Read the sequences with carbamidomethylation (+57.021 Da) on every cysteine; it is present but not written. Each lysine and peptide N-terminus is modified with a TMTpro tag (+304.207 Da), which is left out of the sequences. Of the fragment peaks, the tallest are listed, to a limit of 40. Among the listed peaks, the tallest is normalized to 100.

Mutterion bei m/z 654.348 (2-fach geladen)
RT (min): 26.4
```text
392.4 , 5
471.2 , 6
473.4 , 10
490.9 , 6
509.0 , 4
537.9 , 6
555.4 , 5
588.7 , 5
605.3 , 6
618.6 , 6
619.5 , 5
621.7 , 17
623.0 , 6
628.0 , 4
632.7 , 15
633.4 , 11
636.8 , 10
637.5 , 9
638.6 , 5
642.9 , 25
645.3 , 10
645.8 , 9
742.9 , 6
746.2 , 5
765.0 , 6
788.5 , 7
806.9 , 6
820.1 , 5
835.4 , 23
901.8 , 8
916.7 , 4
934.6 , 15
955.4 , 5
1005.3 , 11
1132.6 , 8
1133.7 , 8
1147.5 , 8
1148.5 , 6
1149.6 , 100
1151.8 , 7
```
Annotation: b1 392.4, y4 473.4, parent-H2O^2 645.3, y7 788.5, b5 835.4, b6 934.6, b8 1133.7
Putative peptide: SQGEEVAQR 99%
PTMs: only the fixed ones
Theoretical neutral mass: 1306.6802 Da
Bonds covered: 5 of 8
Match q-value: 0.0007
Protein: Lamin-B1 (Lmnb1, P14733)
Residues: 535-543
Protein's organism: Mus musculus
Precursor neutral mass: 1306.681 Da
Cleavage: one end was not made by the enzyme

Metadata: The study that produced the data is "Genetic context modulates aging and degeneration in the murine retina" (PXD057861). The sample was prepared from Mus musculus. Experimental condition: material: retina; mixed conditions: nine mouse strains at 4, 12 and 18 months, both sexes, plus pooled carrier channel. Digest: trypsin. How were the spectra acquired? On Orbitrap Eclipse, using CID. Fragment masses are of low resolution, good to about 0.5 m/z.